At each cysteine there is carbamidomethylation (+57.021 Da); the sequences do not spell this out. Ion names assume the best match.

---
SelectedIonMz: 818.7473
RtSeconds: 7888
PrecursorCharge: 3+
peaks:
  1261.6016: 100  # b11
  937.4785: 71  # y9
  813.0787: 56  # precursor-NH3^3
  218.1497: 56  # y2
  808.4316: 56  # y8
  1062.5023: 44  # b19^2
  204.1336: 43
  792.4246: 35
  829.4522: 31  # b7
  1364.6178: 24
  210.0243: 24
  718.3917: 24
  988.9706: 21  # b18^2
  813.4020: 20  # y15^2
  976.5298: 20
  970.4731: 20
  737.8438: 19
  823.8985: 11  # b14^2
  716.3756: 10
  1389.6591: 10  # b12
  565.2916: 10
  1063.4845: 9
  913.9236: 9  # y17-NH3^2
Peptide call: RVFHAAFSTEDQKEGMAAFIAK
Confidence: highly likely
Modified residues: none
Error: +1.6 ppm
Share of listed intensity explained: 67%
Bonds covered: 8 of 21
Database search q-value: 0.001
Measured neutral mass: 2453.220 Da
Order not fixed by the main ion series: R1-F7, S8-D11, G15-A18, A21-K22

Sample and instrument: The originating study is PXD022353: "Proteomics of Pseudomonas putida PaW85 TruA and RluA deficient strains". Organism: Pseudomonas putida KT2440. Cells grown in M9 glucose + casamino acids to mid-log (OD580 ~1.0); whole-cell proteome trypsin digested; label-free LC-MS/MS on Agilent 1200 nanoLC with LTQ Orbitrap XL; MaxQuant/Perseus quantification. The sample: strain: PaW85 (KT2440 isogenic); material: whole cells; genotype: truA deletion; medium: M9 glucose + casamino acids; time: mid-log phase. The enzyme used for digestion was trypsin. These spectra were measured on LTQ Orbitrap XL.